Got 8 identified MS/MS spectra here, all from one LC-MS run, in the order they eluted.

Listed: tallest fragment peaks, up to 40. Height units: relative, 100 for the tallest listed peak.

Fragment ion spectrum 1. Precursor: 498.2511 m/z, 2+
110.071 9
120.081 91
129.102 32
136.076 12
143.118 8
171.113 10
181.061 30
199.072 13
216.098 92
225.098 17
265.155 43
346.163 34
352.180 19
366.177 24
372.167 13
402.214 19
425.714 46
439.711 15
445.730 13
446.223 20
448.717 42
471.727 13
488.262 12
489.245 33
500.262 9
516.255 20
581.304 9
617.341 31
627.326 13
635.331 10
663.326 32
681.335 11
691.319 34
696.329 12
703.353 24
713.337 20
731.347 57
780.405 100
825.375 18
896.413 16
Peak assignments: 265.155 (y2) | 402.214 (y3) | 489.245 (y4) | 617.341 (y5) | 780.405 (y6) | 216.098 (b2) | 731.347 (b6) | 366.177 (b6^2) | 439.711 (b7^2) | 445.730 (y7-H2O^2) | 446.223 (y7-NH3^2) | 199.072 (b2-NH3) | 713.337 (b6-H2O) | 703.353 (a6) | 225.098 (SH internal) | 372.167 (SHF internal) | 500.262 (KSHF internal) | 516.255 (YKSH internal) | 110.071 (immonium H) | 120.081 (immonium F) | 136.076 (immonium Y)
Plausible peptides:
1) SQYKSHFV [99%]
Theoretical neutral mass: 994.4872 Da | Intensity explained: 63% | From protein: ATP-dependent RNA helicase DDX42 (DDX42, Q86XP3) | Measured neutral mass: 994.488 Da | Order taken from the database: S1-Q2

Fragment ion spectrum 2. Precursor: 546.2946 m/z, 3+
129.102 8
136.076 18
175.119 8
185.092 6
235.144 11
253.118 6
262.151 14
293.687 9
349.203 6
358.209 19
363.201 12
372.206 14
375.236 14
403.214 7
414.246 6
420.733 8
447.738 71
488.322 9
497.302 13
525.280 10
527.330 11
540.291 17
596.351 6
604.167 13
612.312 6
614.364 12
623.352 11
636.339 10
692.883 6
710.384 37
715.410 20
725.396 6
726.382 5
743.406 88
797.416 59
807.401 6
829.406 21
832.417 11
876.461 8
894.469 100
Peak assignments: 253.118 (y2) | 623.352 (y5) | 710.384 (y6) | 797.416 (y7) | 894.469 (y8) | 447.738 (y8^2) | 612.312 (y11^2) | 414.246 (b3) | 527.330 (b4) | 614.364 (b5) | 743.406 (b6) | 372.206 (b6^2) | 420.733 (b7^2) | 636.339 (b11^2) | 692.883 (b12^2) | 876.461 (y8-H2O) | 596.351 (b5-H2O) | 725.396 (b6-H2O) | 726.382 (b6-NH3) | 363.201 (b6-H2O^2) | 715.410 (a6) | 540.291 (parent-H2O^3) | 185.092 (PS internal) | 136.076 (immonium Y)
Plausible peptides:
1) RKELSEPSSTRIYA [99%]
Theoretical neutral mass: 1635.8580 Da | Intensity explained: 75% | From protein: Carbamoyl-phosphate synthase [ammonia], mitochondrial (CPS1, P31327) | Measured neutral mass: 1635.862 Da | Order taken from the database: R1-E3, T10-R11, Y13-A14

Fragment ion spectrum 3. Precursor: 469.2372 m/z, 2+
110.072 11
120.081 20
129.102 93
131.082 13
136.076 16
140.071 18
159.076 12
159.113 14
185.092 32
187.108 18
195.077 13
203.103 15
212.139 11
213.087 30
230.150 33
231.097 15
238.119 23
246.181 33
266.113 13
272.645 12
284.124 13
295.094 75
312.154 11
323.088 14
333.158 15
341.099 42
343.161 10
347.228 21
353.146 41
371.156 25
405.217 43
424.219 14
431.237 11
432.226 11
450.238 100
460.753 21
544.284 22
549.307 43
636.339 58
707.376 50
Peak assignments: 246.181 (y2) | 347.228 (y3) | 450.238 (y4) | 549.307 (y5) | 636.339 (y6) | 707.376 (y7) | 231.097 (b2) | 432.226 (y4-H2O) | 213.087 (b2-H2O) | 284.124 (b3-H2O) | 371.156 (b4-H2O) | 203.103 (a2) | 333.158 (CTK internal)
Plausible peptides:
1) ETASVCTKV [99%]
Theoretical neutral mass: 936.4586 Da | Intensity explained: 40% | From protein: Solute carrier family 23 member 1 (SLC23A1, Q9UHI7) | Measured neutral mass: 936.460 Da | Order taken from the database: E1-T2, K8-V9

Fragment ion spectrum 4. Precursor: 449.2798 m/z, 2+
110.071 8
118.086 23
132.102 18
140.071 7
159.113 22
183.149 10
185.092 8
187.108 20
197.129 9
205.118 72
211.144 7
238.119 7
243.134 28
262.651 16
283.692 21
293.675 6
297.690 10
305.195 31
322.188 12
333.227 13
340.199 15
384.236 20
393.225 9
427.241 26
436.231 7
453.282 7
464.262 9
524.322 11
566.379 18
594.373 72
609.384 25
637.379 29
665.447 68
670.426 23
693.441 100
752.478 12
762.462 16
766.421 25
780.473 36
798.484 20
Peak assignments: 118.086 (y1) | 205.118 (y2) | 670.426 (y6) | 798.484 (y7) | 384.236 (b3) | 594.373 (b5) | 297.690 (b5^2) | 693.441 (b6) | 780.473 (b7) | 187.108 (y2-H2O) | 464.262 (b4-NH3) | 762.462 (b7-H2O) | 566.379 (a5) | 665.447 (a6) | 752.478 (a7) | 183.149 (PL-CO internal) | 211.144 (PL internal)
Plausible peptides:
1) VQRPLVSV [99%]
Theoretical neutral mass: 896.5444 Da | Intensity explained: 60% | From protein: Lipid droplet-regulating VLDL assembly factor AUP1 (AUP1, Q9Y679) | Measured neutral mass: 896.545 Da | Order taken from the database: P4-L5

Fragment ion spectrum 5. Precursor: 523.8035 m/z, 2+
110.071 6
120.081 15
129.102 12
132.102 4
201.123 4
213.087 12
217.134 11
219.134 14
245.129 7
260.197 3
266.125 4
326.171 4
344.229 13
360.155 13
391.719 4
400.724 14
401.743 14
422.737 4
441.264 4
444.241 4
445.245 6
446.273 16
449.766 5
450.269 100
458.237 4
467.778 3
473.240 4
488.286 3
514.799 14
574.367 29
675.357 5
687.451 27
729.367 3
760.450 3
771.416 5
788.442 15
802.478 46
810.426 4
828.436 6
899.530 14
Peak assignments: 446.273 (y4) | 574.367 (y5) | 687.451 (y6) | 344.229 (y6^2) | 802.478 (y7) | 401.743 (y7^2) | 899.530 (y8) | 450.269 (y8^2) | 245.129 (b2) | 360.155 (b3) | 473.240 (b4) | 422.737 (b7^2) | 441.264 (y8-H2O^2) | 217.134 (a2) | 445.245 (a4) | 514.799 (parent-H2O^2) | 213.087 (PD internal) | 326.171 (PDI internal) | 120.081 (immonium F)
Plausible peptides:
1) FPDIKSRIA [99%]
Theoretical neutral mass: 1045.5920 Da | Intensity explained: 74% | From protein: Myc box-dependent-interacting protein 1 (BIN1, O00499) | Measured neutral mass: 1045.592 Da | Order taken from the database: S6-R7, I8-A9

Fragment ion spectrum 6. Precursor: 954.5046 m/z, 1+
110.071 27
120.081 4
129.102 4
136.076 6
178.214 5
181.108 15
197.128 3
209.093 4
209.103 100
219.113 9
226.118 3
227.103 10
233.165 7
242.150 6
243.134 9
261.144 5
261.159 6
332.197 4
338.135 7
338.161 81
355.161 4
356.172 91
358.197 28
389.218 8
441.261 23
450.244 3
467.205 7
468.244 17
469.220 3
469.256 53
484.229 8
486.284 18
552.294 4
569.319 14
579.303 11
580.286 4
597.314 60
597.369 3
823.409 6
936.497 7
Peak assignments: 261.144 (y2) | 358.197 (y3) | 209.103 (b2) | 356.172 (b3) | 469.256 (b4) | 597.314 (b5) | 823.409 (b7) | 243.134 (y2-H2O) | 468.244 (y4-H2O) | 579.303 (b5-H2O) | 580.286 (b5-NH3) | 181.108 (a2) | 441.261 (a4) | 569.319 (a5) | 936.497 (parent-H2O) | 209.093 (PE-H2O internal) | 219.113 (AF internal) | 226.118 (QP internal) | 227.103 (PE internal) | 233.165 (FI-CO internal) | 242.150 (IQ internal) | 261.159 (FI internal) | 332.197 (AFI internal) | 355.161 (QPE internal) | 389.218 (FIQ internal) | 110.071 (immonium H) | 120.081 (immonium F)
Plausible peptides:
1) HAFIQPEI [99%]
Theoretical neutral mass: 953.4971 Da | Intensity explained: 78% | From protein: Ubiquitin carboxyl-terminal hydrolase 47 (USP47, Q96K76) | Measured neutral mass: 953.497 Da | Order taken from the database: H1-A2

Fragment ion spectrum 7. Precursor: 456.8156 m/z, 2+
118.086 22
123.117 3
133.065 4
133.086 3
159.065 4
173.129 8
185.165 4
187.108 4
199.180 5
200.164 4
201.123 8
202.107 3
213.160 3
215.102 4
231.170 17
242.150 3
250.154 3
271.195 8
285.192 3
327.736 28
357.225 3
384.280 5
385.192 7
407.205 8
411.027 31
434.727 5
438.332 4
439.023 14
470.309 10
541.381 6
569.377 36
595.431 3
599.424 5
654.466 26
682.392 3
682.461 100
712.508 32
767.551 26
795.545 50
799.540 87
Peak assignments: 118.086 (y1) | 231.170 (y2) | 599.424 (y5) | 712.508 (y6) | 799.540 (y7) | 201.123 (b2) | 470.309 (b4) | 569.377 (b5) | 285.192 (b5^2) | 682.461 (b6) | 795.545 (b7) | 213.160 (y2-H2O) | 173.129 (a2) | 541.381 (a5) | 654.466 (a6) | 767.551 (a7) | 357.225 (SLR internal)
Plausible peptides:
1) ISLRVLLV [99%]
Theoretical neutral mass: 911.6168 Da | Intensity explained: 73% | From protein: T cell receptor alpha variable 12-1 (TRAV12-1, A0A0B4J245) | Measured neutral mass: 911.617 Da | Order taken from the database: none

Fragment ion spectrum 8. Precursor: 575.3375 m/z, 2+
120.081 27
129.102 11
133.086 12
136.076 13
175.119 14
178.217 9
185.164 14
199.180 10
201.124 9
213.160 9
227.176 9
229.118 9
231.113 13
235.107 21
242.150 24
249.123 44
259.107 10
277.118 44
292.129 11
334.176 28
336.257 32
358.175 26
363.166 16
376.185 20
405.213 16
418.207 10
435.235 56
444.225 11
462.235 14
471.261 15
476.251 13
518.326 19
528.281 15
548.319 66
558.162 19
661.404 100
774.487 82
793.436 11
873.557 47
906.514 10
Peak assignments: 175.119 (y1) | 435.235 (y3) | 548.319 (y4) | 661.404 (y5) | 774.487 (y6) | 873.557 (y7) | 277.118 (b2) | 376.185 (b3) | 418.207 (y3-NH3) | 259.107 (b2-H2O) | 358.175 (b3-H2O) | 471.261 (b4-H2O) | 249.123 (a2) | 185.164 (VL-CO internal) | 199.180 (LL-CO internal) | 213.160 (VL internal) | 227.176 (LL internal) | 120.081 (immonium F) | 136.076 (immonium Y)
Plausible peptides:
1) EFVLLLPYR [99%]
Theoretical neutral mass: 1148.6594 Da | Intensity explained: 66% | From protein: DnaJ homolog subfamily C member 22 (DNAJC22, Q8N4W6) | Measured neutral mass: 1148.660 Da | Order taken from the database: E1-F2, P7-Y8

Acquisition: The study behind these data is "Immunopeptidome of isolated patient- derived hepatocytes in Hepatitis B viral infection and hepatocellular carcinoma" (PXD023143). Biological source: Homo sapiens. Recorded for this sample: extract: HLA-I bound peptides (immunoprecipitation). Keep in mind that nobody digested this sample with a protease before measuring it. Fragment spectra were generated by HCD and measured on Orbitrap Fusion Lumos.